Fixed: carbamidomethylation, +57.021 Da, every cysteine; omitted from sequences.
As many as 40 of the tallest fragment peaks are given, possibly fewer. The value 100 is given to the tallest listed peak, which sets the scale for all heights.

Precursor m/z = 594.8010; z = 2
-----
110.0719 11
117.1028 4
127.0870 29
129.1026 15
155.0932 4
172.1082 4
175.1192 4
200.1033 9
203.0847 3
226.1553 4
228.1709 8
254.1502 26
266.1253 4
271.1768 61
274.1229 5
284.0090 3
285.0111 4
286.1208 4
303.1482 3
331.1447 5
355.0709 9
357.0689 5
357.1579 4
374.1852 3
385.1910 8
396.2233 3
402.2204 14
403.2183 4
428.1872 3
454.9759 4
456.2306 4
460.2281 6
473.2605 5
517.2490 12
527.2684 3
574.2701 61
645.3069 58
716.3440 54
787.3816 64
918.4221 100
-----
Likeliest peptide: (+43.01)-VKMAAAGGGGGGGR 99%
Calculated mass: 1187.5829 Da | Mass error: +3.8 ppm | Protein match: Heterogeneous nuclear ribonucleoprotein L (HNRNPL, P14866) | Residues: 33-46 | Measured neutral mass: 1187.587 Da | Stretches of unproven order: V1-K2
Assignments: 175.1192 is y1, 200.1033 is int. AAG, 203.0847 is int. MA, 254.1502 is b2-NH3, 271.1768 is b2, 274.1229 is int. MAA, 385.1910 is b3-NH3, 402.2204 is b3, 456.2306 is b4-NH3, 460.2281 is y6, 517.2490 is y7, 527.2684 is b5-NH3, 574.2701 is y8, 645.3069 is y9, 716.3440 is y10, 787.3816 is y11, 918.4221 is y12

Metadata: The sample was taken from Homo sapiens. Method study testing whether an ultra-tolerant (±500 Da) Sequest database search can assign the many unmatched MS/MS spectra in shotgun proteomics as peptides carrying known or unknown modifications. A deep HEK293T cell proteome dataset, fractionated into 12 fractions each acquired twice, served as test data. Sample details: strain: HEK293T; material: cells; method: Q Exactive, data-dependent MS/MS. Spectra were acquired by HCD fragmentation.